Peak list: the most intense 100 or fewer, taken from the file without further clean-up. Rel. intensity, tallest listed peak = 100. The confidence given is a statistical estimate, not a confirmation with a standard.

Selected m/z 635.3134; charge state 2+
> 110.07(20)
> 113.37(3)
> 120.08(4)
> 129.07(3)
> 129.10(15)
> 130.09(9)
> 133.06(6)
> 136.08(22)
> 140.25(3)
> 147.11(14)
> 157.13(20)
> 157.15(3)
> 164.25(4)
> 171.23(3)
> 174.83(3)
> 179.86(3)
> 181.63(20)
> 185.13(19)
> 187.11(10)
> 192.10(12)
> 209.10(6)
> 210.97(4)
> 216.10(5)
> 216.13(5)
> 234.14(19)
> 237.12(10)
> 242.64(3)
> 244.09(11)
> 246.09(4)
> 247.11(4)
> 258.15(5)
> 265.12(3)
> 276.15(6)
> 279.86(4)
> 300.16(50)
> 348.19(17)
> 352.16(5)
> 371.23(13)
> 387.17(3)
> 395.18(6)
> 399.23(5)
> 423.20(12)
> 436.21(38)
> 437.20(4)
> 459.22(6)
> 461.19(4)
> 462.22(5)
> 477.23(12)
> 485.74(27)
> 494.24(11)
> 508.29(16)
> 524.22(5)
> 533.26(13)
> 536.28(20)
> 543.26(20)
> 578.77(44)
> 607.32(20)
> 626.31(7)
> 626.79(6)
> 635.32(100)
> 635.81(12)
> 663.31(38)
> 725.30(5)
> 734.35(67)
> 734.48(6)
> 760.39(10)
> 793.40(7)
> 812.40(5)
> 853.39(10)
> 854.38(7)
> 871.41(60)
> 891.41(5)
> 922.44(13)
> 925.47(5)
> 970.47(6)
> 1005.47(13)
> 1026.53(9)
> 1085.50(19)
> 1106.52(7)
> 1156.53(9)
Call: IADVHAWENSK, very strong
Formula: C56H84N16O18
Calculated mass: 1268.6149 Da
Precursor error: -2.1 ppm
Share of listed intensity explained: 77%
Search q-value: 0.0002
Fragment assignments:
110.07  imm H
129.10  y1-H2O
130.09  y1-NH3
147.11  y1
157.13  a2
185.13  b2
209.10  internal HA
216.10  internal EN-CO
216.13  y2-H2O
234.14  y2
244.09  internal EN
300.16  b3
348.19  y3
352.16  internal DVH
371.23  a4
387.17  internal AWE
395.18  internal HAW
399.23  b4
423.20  internal ADVH
436.21  y7++
459.22  y4-H2O
477.23  y4
485.74  y8++
508.29  a5
524.22  internal HAWE
536.28  b5
543.26  y9++
578.77  y10++
607.32  b6
626.31  precursor-H2O++
635.32  precursor++
635.81  precursor++ iso1
663.31  y5
734.35  y6
793.40  b7
853.39  y7-H2O
854.38  y7-NH3
871.41  y7
922.44  b8
970.47  y8
1085.50  y9
1156.53  y10
Likely co-fragmented peptide: YTNMNIAADEK [z=2] - b2 265.12, y2 276.15, y4 462.22, y5 533.26, y7 760.39, y9 1005.47, y10 1106.52

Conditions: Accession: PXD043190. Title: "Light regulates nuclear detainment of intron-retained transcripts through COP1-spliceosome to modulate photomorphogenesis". Organism of origin: Arabidopsis thaliana. Sample details: genotype: DCS3 overexpression (HA tag); treatment: immunoprecipitation bait DCS3 (HA tag). Proteolytic enzyme: trypsin. Mass spectrometer: Orbitrap Fusion. Fragmentation method: HCD.